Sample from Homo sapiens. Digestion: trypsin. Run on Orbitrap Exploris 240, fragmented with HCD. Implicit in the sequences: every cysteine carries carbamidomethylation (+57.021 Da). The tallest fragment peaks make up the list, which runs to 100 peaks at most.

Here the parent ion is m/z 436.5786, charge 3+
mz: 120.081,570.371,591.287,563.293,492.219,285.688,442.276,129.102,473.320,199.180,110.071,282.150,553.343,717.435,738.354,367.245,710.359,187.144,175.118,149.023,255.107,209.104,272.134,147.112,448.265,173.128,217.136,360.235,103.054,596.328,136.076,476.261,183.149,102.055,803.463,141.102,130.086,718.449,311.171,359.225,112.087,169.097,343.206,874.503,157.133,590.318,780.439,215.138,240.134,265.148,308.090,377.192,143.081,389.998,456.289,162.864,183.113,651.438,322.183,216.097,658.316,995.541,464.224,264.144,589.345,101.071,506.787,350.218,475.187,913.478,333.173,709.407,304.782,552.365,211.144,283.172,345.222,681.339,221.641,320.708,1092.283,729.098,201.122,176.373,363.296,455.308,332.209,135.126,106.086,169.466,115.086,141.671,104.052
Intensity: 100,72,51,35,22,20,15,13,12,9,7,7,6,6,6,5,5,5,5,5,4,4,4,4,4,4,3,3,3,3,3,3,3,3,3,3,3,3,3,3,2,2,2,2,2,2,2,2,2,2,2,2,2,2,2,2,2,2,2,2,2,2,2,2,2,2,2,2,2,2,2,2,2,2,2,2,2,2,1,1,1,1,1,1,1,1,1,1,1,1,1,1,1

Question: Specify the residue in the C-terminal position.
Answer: Lysine (K)

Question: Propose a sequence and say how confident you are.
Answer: DRYGVFPLRGK
Confidence in the match: 0.99

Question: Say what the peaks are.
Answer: 112.087 is immonium R-NH3 | 120.081 is immonium F | 129.102 is y1-H2O | 130.086 is y1-NH3 | 136.076 is immonium Y | 147.112 is y1 | 183.149 is int(PL-CO) | 211.144 is int(PL) | 255.107 is b2-NH3 | 272.134 is b2 | 285.688 is y5++ | 343.206 is y3-NH3 | 359.225 is y6++ | 360.235 is y3 | 367.245 is int(PLR) | 377.192 is int(RYG) | 455.308 is y4-H2O | 456.289 is y4-NH3 | 464.224 is a4 | 473.320 is y4 | 475.187 is b4-NH3 | 476.261 is int(RYGV) | 492.219 is b4 | 553.343 is y5-NH3 | 563.293 is a5 | 570.371 is y5 | 591.287 is b5 | 710.359 is a6 | 717.435 is y6 | 738.354 is b6